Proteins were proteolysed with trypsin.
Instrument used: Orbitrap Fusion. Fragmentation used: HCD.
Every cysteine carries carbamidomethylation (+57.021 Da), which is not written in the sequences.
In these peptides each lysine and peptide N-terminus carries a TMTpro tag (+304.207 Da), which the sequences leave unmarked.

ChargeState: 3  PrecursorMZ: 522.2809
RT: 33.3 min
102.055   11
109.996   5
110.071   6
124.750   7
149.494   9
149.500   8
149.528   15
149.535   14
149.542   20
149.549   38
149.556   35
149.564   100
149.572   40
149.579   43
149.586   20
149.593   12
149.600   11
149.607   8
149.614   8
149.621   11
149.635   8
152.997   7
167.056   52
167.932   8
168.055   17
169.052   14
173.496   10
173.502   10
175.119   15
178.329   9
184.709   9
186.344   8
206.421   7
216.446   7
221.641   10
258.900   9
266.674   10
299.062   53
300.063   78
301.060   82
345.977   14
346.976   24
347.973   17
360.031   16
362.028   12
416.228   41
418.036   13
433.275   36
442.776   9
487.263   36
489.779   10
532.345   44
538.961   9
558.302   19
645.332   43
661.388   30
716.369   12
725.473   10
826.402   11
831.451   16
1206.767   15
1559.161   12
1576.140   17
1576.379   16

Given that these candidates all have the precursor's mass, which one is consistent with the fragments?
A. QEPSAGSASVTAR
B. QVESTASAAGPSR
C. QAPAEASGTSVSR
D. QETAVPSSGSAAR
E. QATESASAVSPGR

It's B: QVESTASAAGPSR. Matched b and y ion counts: 2 for A, 9 for B, 2 for C, 2 for D and 3 for E.

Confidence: 99%
Fragment matches: y1 +R at 175.119; y4 +GPS at 416.228; y5 +A at 487.263; y6 +A at 558.302; y7 +S at 645.332; y8 +A at 716.369; b1 +Q at 433.275; b2 +V at 532.345; b3 +E at 661.388; b5-H2O at 831.451; imm E at 102.055